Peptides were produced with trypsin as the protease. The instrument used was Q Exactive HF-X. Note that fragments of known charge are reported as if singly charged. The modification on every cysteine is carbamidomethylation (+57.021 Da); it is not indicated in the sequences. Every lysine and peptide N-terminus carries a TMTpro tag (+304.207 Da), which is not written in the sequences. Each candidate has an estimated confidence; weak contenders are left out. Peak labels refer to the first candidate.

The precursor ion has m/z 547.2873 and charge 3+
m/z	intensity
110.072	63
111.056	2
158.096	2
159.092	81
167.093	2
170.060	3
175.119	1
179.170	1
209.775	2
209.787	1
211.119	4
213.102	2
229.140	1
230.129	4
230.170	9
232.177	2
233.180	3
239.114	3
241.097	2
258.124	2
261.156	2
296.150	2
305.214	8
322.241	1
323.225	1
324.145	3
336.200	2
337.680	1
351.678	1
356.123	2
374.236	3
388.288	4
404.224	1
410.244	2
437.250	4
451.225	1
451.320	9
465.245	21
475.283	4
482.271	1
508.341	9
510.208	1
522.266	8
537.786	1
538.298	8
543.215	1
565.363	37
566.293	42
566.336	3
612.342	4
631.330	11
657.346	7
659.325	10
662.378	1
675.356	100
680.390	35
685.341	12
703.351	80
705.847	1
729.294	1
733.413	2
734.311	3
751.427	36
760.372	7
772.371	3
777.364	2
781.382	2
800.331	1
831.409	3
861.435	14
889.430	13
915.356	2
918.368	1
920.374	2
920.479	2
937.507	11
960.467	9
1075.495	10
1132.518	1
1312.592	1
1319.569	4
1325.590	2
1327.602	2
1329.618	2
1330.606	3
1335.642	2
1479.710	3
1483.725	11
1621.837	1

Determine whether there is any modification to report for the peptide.
No, there is none to report.

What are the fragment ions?
* 110.072 = H immonium
* 159.092 = W immonium
* 211.119 = int. TH-CO
* 230.129 = int. WA-CO
* 239.114 = int. TH
* 258.124 = int. WA
* 296.150 = int. HW-CO
* 305.214 = cleaved tag
* 324.145 = int. HW
* 437.250 = a1
* 451.320 = y1
* 465.245 = b1
* 508.341 = y2
* 510.208 = int. HWAD
* 537.786 = y7++
* 538.298 = a2
* 565.363 = y3
* 566.293 = b2
* 662.378 = y4-H2O
* 675.356 = a3
* 680.390 = y4
* 685.341 = b3-H2O
* 703.351 = b3
* 733.413 = y5-H2O
* 751.427 = y5
* 861.435 = a4
* 889.430 = b4
* 920.479 = y6-NH3
* 937.507 = y6
* 960.467 = b5
* 1075.495 = b6
* 1132.518 = b7

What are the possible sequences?
#1 CTHWADGGK: 0.99

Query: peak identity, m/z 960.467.
The peak at m/z 960.467 is the ion b5, which here means the first 5 residues (CTHWA), charge 1+.

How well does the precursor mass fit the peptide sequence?
Calculated m/z 547.2884 implies an error of -2.0 ppm.

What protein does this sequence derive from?
formate--tetrahydrofolate ligase (LOC103051435, A0A9F2R4K0), residues 81 to 89.